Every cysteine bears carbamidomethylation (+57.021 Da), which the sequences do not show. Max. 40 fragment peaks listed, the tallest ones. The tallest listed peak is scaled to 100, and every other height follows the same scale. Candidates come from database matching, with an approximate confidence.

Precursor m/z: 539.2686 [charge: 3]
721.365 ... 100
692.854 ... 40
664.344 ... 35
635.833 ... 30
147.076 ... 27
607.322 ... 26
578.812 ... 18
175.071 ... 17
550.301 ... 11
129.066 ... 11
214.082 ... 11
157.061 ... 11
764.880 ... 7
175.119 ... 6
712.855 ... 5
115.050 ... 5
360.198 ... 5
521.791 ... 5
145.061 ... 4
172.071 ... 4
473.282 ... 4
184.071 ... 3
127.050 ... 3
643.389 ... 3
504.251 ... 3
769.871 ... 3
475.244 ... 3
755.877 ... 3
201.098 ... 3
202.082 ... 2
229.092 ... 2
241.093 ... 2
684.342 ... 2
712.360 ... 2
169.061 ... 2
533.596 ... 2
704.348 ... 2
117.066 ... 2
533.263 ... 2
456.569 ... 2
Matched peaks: 721.365 y17++, 692.854 y16++, 664.344 y15++, 635.833 y14++, 147.076 a2, 607.322 y13++, 578.812 y12++, 175.071 b2, 550.301 y11++, 214.082 b3-H2O, 157.061 b2-H2O, 764.880 y18++, 175.119 y1, 712.855 y17-NH3++, 115.050 GG internal, 360.198 y3, 521.791 y10++, 145.061 SG internal, 172.071 GGG internal, 473.282 y4, 184.071 SGG-H2O internal, 127.050 SG-H2O internal, 643.389 y6, 755.877 y18-H2O++, 202.082 SGG internal, 229.092 GGGG internal, 684.342 y16-NH3++, 712.360 y17-H2O++, 533.596 precursor-NH3+++, 117.066 SG-CO internal, 533.263 precursor-H2O+++
Possible sequences:
#1 SSGGGGGGGGGREGLLGQR - confident, 99%
Cleavages seen: 13 of 18 | Protein match: Monofunctional C1-tetrahydrofolate synthase, mitochondrial (MTHFD1L, Q6UB35) | Protein's organism: Homo sapiens | Precursor neutral mass: 1614.784 Da | Peptide ends: one end was not made by the enzyme | Stretches of unproven order: G10-E13, G14-L15, G17-Q18

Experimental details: Organisms in this study: Homo sapiens and Mus musculus. Digestion was done with trypsin. Note that the instrument was Q Exactive.